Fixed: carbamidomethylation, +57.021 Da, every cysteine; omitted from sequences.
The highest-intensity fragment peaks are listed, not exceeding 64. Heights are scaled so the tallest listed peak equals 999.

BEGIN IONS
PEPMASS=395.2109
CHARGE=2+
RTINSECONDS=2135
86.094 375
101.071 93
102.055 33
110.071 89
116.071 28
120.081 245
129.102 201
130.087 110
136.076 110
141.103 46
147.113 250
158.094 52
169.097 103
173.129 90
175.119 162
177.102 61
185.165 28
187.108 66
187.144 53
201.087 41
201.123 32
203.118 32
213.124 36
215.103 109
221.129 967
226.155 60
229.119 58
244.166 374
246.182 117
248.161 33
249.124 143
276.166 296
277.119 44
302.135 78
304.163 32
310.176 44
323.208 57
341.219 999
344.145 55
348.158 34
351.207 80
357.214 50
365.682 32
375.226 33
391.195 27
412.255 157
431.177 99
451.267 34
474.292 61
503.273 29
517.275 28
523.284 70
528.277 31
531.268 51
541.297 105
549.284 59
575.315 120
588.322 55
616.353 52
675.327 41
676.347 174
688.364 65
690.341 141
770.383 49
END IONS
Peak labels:
147.113 → y1+ +K
244.166 → y2+ +P
341.219 → y3+ +P
412.255 → y4+ +A
541.297 → y5+ +E
688.364 → y6+ +F
249.124 → b2+ +TF
129.102 → y1-H2O+
130.087 → y1-NH3+
226.155 → y2-H2O+
323.208 → y3-H2O+
523.284 → y5-H2O+
221.129 → a2+
141.103 → int(AP-CO)
169.097 → int(AP)
201.087 → int(EA)
277.119 → int(FE)
348.158 → int(FEA)
102.055 → imm(E)
120.081 → imm(F)
Best candidate: TFEAPPK (confidence 0.99)
Monoisotopic mass: 788.4069 Da | Precursor error: +0.5 ppm | Cleavages seen: 6 of 6 | Source protein: ABC transporter domain-containing protein (g.20062, A0A1B6F927) | Residues: 494-500 | Residues the ladder does not order: none

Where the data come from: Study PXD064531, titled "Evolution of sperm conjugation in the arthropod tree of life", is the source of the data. Sample details: organism: Cuerna striata; material: spermatostyles (pooled from several males); extract: SDS-PAGE gel slice, in-gel tryptic digest; fraction: gel slice 2. Protein cleavage by trypsin. These spectra were measured on Orbitrap Fusion Lumos.